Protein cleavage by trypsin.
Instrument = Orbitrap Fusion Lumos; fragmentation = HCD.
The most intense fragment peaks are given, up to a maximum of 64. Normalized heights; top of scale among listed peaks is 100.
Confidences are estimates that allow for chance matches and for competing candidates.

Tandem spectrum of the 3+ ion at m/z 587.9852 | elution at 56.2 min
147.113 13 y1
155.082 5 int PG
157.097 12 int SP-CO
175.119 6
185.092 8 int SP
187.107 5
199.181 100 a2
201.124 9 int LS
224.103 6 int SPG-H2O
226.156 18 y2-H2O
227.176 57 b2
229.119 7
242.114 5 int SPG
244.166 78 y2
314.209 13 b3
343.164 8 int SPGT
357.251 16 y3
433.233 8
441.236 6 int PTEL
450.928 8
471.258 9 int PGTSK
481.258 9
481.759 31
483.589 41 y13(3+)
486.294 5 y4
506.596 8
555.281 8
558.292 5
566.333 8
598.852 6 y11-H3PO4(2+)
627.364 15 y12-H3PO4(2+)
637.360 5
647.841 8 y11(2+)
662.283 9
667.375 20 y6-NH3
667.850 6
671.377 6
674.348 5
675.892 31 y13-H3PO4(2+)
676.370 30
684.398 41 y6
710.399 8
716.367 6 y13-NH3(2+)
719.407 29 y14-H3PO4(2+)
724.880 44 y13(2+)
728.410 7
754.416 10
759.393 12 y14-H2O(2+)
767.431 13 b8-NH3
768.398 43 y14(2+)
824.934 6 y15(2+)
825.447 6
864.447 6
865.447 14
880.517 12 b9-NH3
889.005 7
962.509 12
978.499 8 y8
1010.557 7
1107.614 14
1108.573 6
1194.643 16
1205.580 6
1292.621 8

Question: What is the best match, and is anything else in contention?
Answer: LLSPGTSKIT[Phospho]PTELPK [high]